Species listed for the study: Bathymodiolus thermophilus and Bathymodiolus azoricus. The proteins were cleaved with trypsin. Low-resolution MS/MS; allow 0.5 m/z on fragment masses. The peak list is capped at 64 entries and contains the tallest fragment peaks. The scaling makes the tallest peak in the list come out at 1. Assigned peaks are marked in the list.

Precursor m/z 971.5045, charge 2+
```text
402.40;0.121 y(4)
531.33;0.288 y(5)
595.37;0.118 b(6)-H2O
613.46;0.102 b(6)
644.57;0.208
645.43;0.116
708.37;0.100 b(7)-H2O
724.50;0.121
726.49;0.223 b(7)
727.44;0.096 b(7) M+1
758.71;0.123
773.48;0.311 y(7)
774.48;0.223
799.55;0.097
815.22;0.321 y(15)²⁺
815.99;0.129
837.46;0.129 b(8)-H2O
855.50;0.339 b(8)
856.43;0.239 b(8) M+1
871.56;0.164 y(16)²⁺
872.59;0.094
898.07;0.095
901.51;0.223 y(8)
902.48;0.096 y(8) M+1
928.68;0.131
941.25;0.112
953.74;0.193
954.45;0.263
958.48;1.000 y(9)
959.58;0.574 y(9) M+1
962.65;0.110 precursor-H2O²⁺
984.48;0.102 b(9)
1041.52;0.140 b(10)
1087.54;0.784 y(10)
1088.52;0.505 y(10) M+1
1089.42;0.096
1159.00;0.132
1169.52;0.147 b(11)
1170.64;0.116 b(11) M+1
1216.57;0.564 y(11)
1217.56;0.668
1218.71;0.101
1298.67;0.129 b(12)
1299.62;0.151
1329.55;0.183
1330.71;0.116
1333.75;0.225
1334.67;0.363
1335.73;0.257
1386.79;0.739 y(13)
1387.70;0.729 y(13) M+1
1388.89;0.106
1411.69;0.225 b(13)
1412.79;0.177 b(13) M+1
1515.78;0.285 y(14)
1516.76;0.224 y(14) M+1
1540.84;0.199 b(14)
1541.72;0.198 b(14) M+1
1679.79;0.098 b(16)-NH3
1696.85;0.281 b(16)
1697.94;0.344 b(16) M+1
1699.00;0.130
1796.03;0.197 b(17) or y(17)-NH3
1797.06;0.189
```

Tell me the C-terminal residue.
K, lysine.

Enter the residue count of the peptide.
It contains 18 residues.

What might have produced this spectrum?
EALLEGLEEGQEIEGVVK, confident

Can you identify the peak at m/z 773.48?
That peak, m/z 773.48, is y(7): the last 7 residues (EIEGVVK), charge 1+.

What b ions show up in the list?
b6, b7, b8, b9, b10, b11, b12, b13, b14 and b16.

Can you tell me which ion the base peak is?
That peak, m/z 958.48, is y(9): the last 9 residues (GQEIEGVVK), charge 1+.

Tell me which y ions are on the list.
y4, y5, y7, y8, y9, y10, y11, y13, y14, y15 and y16.